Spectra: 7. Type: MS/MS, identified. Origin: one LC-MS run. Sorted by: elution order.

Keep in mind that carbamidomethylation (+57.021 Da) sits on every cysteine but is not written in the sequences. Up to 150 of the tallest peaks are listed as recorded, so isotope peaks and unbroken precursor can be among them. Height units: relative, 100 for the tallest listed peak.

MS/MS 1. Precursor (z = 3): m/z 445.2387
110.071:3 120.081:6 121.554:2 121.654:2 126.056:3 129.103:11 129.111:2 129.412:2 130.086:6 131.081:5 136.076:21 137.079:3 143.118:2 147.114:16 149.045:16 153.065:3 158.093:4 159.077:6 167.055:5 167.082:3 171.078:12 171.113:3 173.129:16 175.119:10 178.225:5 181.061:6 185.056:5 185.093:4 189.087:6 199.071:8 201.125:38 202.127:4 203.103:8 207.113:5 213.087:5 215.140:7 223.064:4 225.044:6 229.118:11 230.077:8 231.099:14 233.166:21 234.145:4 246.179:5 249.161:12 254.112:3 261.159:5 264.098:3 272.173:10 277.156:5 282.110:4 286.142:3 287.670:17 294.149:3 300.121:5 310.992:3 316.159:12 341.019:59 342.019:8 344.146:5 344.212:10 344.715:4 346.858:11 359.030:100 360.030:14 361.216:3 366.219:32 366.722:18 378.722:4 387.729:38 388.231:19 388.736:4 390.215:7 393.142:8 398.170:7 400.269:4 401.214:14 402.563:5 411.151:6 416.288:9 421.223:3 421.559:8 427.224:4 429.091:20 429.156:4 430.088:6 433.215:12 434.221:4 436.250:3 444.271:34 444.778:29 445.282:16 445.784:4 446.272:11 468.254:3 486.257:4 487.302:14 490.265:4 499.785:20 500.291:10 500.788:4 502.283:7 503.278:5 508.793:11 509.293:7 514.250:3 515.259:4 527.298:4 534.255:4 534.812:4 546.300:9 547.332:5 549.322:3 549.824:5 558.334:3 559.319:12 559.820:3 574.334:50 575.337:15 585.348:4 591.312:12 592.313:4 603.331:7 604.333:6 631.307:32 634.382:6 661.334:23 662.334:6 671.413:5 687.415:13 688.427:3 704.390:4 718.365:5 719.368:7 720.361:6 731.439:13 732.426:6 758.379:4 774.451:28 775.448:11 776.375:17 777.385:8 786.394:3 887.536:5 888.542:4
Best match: ESTEISLSSKPR
ID confidence: almost certain, 99%
Mods: none
Theoretical neutral mass: 1332.6885 Da
Backbone bonds with an ion: 10 of 11
Order taken from the database: E1-S2
Identified fragments: 175.12 -> y1; 272.17 -> y2; 400.27 -> y3; 487.30 -> y4; 574.33 -> y5; 287.67 -> y5^2; 687.42 -> y6; 344.21 -> y6^2; 774.45 -> y7; 387.73 -> y7^2; 887.54 -> y8; 508.79 -> y9^2; 559.32 -> y10^2; 158.09 -> y1-NH3; 378.72 -> y7-H2O^2; 499.79 -> y9-H2O^2; 199.07 -> b2-H2O; 300.12 -> b3-H2O; 189.09 -> a2; 344.72 -> y6^2+i; 388.23 -> y7^2+i; 388.74 -> y7^2+2i; 500.29 -> y9-H2O^2+i; 500.79 -> y9-H2O^2+2i; 509.29 -> y9^2+i; 559.82 -> y10^2+i; 575.34 -> y5+i; 775.45 -> y7+i; 888.54 -> y8+i

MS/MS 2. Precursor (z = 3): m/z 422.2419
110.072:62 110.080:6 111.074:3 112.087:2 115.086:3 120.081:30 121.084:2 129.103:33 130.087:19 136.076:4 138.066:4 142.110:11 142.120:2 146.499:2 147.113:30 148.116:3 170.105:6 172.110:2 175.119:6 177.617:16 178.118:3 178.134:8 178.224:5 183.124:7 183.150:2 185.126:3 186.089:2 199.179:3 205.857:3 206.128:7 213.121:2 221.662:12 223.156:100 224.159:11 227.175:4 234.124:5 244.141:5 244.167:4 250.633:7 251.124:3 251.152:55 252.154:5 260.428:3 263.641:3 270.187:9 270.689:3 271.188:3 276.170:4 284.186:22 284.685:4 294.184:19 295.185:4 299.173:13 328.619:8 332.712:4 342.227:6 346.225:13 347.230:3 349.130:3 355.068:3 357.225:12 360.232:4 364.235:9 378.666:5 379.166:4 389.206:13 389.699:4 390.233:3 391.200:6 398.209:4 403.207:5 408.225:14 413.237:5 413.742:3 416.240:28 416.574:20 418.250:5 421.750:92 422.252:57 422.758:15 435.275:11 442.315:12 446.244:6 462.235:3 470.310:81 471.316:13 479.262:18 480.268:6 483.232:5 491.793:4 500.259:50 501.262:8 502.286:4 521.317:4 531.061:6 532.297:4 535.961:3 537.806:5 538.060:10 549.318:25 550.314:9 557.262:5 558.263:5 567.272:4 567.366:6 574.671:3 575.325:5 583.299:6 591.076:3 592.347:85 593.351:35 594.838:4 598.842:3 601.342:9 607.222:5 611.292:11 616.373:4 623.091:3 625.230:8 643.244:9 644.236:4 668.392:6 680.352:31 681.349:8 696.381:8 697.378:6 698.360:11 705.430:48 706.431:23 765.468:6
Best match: SRLLPPTPNNR
ID confidence: almost certain, 99%
Mods: none
Theoretical neutral mass: 1263.7048 Da
Backbone bonds with an ion: 8 of 10
Order taken from the database: S1-R2
Identified fragments: 175.12 -> y1; 403.21 -> y3; 500.26 -> y4; 250.63 -> y4^2; 698.36 -> y6; 398.21 -> y7^2; 244.14 -> b2; 357.23 -> b3; 470.31 -> b4; 567.37 -> b5; 284.19 -> b5^2; 332.71 -> b6^2; 765.47 -> b7; 483.23 -> y4-NH3; 583.30 -> y5-H2O; 680.35 -> y6-H2O; 389.21 -> y7-H2O^2; 389.70 -> y7-NH3^2; 446.24 -> y8-NH3^2; 502.29 -> y9-H2O^2; 442.32 -> a4; 416.24 -> precursor-H2O^3; 112.09 -> imm(R-NH3); 284.69 -> b5^2+i; 416.57 -> precursor-H2O^3+i; 471.32 -> b4+i; 501.26 -> y4+i; 681.35 -> y6-H2O+i
Probable co-eluting peptide: HILANFK [z=2] - 147.11 -> y1; 251.15 -> b2; 294.18 -> y2; 364.24 -> b3; 408.23 -> y3; 435.28 -> b4; 479.26 -> y4; 549.32 -> b5; 592.35 -> y5; 696.38 -> b6; 705.43 -> y6

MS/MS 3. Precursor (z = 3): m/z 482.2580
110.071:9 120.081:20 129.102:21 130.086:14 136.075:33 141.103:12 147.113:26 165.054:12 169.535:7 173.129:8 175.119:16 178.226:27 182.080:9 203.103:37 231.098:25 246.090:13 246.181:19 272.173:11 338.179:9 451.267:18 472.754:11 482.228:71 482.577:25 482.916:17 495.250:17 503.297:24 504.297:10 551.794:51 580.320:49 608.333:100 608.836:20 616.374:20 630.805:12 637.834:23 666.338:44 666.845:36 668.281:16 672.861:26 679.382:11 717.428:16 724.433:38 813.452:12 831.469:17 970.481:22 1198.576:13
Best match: IGDGGPSHPPILER
ID confidence: highly likely, 90%
Mods: none
Theoretical neutral mass: 1443.7470 Da
Backbone bonds with an ion: 6 of 13
Order taken from the database: G5-H8, P9-E13
Identified fragments: 175.12 -> y1; 724.43 -> y6; 551.79 -> y10^2; 580.32 -> y11^2; 637.83 -> y12^2; 666.34 -> y13^2; 110.07 -> imm(H); 666.85 -> y13^2+i

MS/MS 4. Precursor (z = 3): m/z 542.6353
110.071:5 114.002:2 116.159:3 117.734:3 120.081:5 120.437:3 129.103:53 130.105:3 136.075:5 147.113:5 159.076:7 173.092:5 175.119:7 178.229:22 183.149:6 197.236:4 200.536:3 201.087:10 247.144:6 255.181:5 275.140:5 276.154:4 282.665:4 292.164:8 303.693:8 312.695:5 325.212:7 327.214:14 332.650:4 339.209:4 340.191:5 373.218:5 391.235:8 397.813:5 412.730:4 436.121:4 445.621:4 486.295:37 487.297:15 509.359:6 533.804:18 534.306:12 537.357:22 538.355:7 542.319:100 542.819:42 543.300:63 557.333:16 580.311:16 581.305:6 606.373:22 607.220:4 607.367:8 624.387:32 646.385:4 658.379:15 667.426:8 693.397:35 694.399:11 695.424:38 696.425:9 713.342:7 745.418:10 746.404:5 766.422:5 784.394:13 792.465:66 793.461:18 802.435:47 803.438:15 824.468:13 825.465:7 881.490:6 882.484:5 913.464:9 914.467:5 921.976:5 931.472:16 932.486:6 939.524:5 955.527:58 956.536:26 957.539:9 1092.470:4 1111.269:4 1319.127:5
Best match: RLGPISAEGSTAPLEK
ID confidence: almost certain, 99%
Mods: none
Theoretical neutral mass: 1624.8784 Da
Backbone bonds with an ion: 11 of 15
Order taken from the database: R1-G3, P4-I5, P13-L14
Identified fragments: 147.11 -> y1; 276.15 -> y2; 486.30 -> y4; 557.33 -> y5; 658.38 -> y6; 745.42 -> y7; 802.44 -> y8; 931.47 -> y9; 327.21 -> b3; 537.36 -> b5; 624.39 -> b6; 312.70 -> b6^2; 695.42 -> b7; 824.47 -> b8; 412.73 -> b8^2; 881.49 -> b9; 129.10 -> y1-H2O; 913.46 -> y9-H2O; 606.37 -> b6-H2O; 607.37 -> b6-NH3; 303.69 -> b6-H2O^2; 339.21 -> b7-H2O^2; 509.36 -> a5; 667.43 -> a7; 159.08 -> SA internal; 173.09 -> TA internal; 201.09 -> AE internal; 340.19 -> PLE internal; 130.11 -> y1-H2O+i; 487.30 -> y4+i; 696.43 -> b7+i; 803.44 -> y8+i; 825.47 -> b8+i; 914.47 -> y9-H2O+i

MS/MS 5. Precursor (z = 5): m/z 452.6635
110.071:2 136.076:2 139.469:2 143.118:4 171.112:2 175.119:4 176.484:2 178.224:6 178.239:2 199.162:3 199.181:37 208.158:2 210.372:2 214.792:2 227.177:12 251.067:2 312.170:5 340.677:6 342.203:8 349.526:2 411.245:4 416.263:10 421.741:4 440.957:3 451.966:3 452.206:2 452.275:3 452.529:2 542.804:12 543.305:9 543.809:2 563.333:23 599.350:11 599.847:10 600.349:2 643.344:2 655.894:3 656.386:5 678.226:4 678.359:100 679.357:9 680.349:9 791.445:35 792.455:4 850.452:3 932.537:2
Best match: RAAGHVLHLELLVAVGPDVHR
ID confidence: highly likely, 90%
Mods: none
Theoretical neutral mass: 2258.2760 Da
Backbone bonds with an ion: 9 of 20
Order taken from the database: R1-H8, L9-E10, A14-V15, P17-D18, V19-H20
Identified fragments: 175.12 -> y1; 411.25 -> y3; 312.17 -> y5^2; 680.35 -> y6; 340.68 -> y6^2; 850.45 -> y8; 421.74 -> b8^2; 542.80 -> b10^2; 599.35 -> b11^2; 655.89 -> b12^2; 110.07 -> imm(H); 543.31 -> b10^2+i; 543.81 -> b10^2+2i; 599.85 -> b11^2+i; 600.35 -> b11^2+2i

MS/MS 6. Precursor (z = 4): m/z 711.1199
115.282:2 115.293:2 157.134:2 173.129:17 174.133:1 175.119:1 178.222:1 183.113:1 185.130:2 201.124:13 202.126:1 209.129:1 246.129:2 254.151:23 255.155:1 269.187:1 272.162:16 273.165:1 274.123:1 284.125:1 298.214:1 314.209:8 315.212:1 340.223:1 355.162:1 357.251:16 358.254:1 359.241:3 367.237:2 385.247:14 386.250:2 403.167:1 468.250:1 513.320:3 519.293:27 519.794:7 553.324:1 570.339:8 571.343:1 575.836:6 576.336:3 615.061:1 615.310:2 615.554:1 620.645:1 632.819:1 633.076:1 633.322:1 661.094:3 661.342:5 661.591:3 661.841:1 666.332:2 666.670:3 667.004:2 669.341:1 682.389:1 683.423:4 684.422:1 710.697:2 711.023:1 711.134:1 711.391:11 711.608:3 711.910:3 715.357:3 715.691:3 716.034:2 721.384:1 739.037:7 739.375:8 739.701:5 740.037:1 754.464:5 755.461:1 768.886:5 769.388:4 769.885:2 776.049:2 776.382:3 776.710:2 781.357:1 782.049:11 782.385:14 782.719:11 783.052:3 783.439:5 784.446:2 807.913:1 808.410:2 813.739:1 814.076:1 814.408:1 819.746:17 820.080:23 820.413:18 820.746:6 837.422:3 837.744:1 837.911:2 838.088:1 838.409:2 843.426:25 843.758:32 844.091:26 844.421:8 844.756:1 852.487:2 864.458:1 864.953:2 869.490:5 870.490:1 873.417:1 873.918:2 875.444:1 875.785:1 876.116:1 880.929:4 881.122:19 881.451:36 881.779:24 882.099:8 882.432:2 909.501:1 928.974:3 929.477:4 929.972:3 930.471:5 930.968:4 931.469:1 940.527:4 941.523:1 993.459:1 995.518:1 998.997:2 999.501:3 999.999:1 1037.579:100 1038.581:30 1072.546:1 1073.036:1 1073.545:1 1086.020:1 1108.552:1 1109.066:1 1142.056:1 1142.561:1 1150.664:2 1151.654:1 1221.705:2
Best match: SLLALEAFHVSHPCRQPDTPPELRA
ID confidence: almost certain, 99%
Mods: only the fixed ones
Theoretical neutral mass: 2840.4392 Da
Backbone bonds with an ion: 15 of 24
Order taken from the database: S1-L2, P13-Q16, P17-D18, P20-E22, L23-A25
Identified fragments: 359.24 -> y3; 682.39 -> y6; 783.44 -> y7; 995.52 -> y9; 768.89 -> y13^2; 837.42 -> y14^2; 880.93 -> y15^2; 930.47 -> y16^2; 620.65 -> y16^3; 999.00 -> y17^2; 666.33 -> y17^3; 715.36 -> y18^3; 739.04 -> y19^3; 782.05 -> y20^3; 819.75 -> y21^3; 843.43 -> y22^3; 632.82 -> y22^4; 881.12 -> y23^3; 661.09 -> y23^4; 201.12 -> b2; 314.21 -> b3; 385.25 -> b4; 183.11 -> b2-H2O; 367.24 -> b4-H2O; 173.13 -> a2; 357.25 -> a4; 157.13 -> LA-CO internal; 185.13 -> LA internal; 298.21 -> LLA internal; 174.13 -> a2+i; 202.13 -> b2+i; 315.21 -> b3+i; 358.25 -> a4+i; 386.25 -> b4+i; 633.08 -> y22^4+i; 633.32 -> y22^4+2i; 661.34 -> y23^4+i; 661.59 -> y23^4+2i; 661.84 -> y23^4+3i; 666.67 -> y17^3+i; 667.00 -> y17^3+2i; 715.69 -> y18^3+i; 739.38 -> y19^3+i; 769.39 -> y13^2+i; 769.89 -> y13^2+2i; 782.39 -> y20^3+i; 782.72 -> y20^3+2i; 783.05 -> y20^3+3i; 784.45 -> y7+i; 820.08 -> y21^3+i; 820.41 -> y21^3+2i; 820.75 -> y21^3+3i; 843.76 -> y22^3+i; 844.09 -> y22^3+2i; 844.42 -> y22^3+3i; 881.45 -> y23^3+i; 881.78 -> y23^3+2i; 930.97 -> y16^2+i; 931.47 -> y16^2+2i; 999.50 -> y17^2+i; 1000.00 -> y17^2+2i
Probable co-eluting peptide: LSALPADALGPLQR [z=2] - 175.12 -> y1; 272.16 -> b3; 513.32 -> y4; 570.34 -> y5; 683.42 -> y6; 754.46 -> y7; 852.49 -> b9; 869.49 -> y8; 940.53 -> y9; 1037.58 -> y10; 1150.66 -> y11; 1221.71 -> y12

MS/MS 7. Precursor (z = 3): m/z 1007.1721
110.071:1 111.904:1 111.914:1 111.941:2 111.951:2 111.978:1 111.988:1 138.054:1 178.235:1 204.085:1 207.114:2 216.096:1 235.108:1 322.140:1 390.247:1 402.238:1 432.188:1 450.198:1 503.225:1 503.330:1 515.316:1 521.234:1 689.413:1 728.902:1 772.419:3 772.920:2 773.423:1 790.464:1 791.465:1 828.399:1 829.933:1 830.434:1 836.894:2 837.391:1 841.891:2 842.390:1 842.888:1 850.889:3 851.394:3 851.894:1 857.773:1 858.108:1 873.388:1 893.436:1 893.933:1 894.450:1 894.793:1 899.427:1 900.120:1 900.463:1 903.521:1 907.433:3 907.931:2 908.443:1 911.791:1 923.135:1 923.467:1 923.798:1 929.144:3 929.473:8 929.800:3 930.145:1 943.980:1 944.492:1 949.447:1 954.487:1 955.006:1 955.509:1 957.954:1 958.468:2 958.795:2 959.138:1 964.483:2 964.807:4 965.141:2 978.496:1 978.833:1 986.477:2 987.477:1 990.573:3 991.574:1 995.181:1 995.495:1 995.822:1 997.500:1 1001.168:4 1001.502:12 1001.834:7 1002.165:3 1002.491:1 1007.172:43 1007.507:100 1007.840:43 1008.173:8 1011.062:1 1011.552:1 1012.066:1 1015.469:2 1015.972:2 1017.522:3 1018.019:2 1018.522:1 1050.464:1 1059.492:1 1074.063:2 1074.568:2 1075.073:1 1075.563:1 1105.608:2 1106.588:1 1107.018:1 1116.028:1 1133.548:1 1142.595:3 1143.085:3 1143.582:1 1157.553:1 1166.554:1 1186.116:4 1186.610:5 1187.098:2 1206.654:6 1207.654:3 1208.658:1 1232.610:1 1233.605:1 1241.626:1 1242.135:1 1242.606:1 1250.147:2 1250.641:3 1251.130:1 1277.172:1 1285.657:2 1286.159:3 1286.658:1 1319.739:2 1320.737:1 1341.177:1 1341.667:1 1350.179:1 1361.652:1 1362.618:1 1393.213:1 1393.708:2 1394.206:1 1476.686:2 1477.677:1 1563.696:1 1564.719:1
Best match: SFSQAQSHIFVEDSHITDSLTWLSRK
ID confidence: almost certain, 99%
Mods: none
Theoretical neutral mass: 3018.4835 Da
Backbone bonds with an ion: 21 of 25
Order taken from the database: S1-F2, S19-L20, S24-K26
Identified fragments: 390.25 -> y3; 503.33 -> y4; 689.41 -> y5; 790.46 -> y6; 990.57 -> y8; 1105.61 -> y9; 1206.65 -> y10; 1319.74 -> y11; 728.90 -> y12^2; 772.42 -> y13^2; 829.93 -> y14^2; 894.45 -> y15^2; 943.98 -> y16^2; 1017.52 -> y17^2; 1074.06 -> y18^2; 1142.60 -> y19^2; 1186.12 -> y20^2; 1250.15 -> y21^2; 1285.66 -> y22^2; 1393.21 -> y24^2; 929.14 -> y24^3; 235.11 -> b2; 322.14 -> b3; 450.20 -> b4; 521.23 -> b5; 873.39 -> b8; 986.48 -> b9; 1133.55 -> b10; 1232.61 -> b11; 1361.65 -> b12; 1476.69 -> b13; 1563.70 -> b14; 850.89 -> b15^2; 907.43 -> b16^2; 957.95 -> b17^2; 1015.47 -> b18^2; 1241.63 -> y21-NH3^2; 1341.18 -> y23-NH3^2; 432.19 -> b4-H2O; 503.23 -> b5-H2O; 841.89 -> b15-H2O^2; 949.45 -> b17-NH3^2; 1050.46 -> b19-NH3^2; 1107.02 -> b20-NH3^2; 207.11 -> a2; 1001.17 -> precursor-H2O^3; 1001.50 -> precursor-NH3^3; 1007.17 -> precursor^3; 216.10 -> SQ internal; 110.07 -> imm(H); 772.92 -> y13^2+i; 773.42 -> y13^2+2i; 791.47 -> y6+i; 830.43 -> y14^2+i; 842.39 -> b15-H2O^2+i; 842.89 -> b15-H2O^2+2i; 851.39 -> b15^2+i; 851.89 -> b15^2+2i; 907.93 -> b16^2+i; 929.47 -> y24^3+i; 929.80 -> y24^3+2i; 987.48 -> b9+i; 991.57 -> y8+i; 1001.83 -> precursor-NH3^3+i; 1002.17 -> precursor-NH3^3+2i; 1002.49 -> precursor-NH3^3+3i; 1007.51 -> precursor^3+i; 1007.84 -> precursor^3+2i; 1008.17 -> precursor^3+3i; 1015.97 -> b18^2+i; 1018.02 -> y17^2+i; 1018.52 -> y17^2+2i; 1074.57 -> y18^2+i; 1075.07 -> y18^2+2i; 1186.61 -> y20^2+i; 1207.65 -> y10+i; 1208.66 -> y10+2i; 1233.61 -> b11+i; 1242.14 -> y21-NH3^2+i; 1250.64 -> y21^2+i; 1286.16 -> y22^2+i; 1286.66 -> y22^2+2i; 1320.74 -> y11+i; 1341.67 -> y23-NH3^2+i; 1393.71 -> y24^2+i; 1394.21 -> y24^2+2i; 1477.68 -> b13+i

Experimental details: Protein digestion was performed with trypsin. Spectra were acquired by HCD fragmentation; the instrument was Orbitrap Fusion Lumos.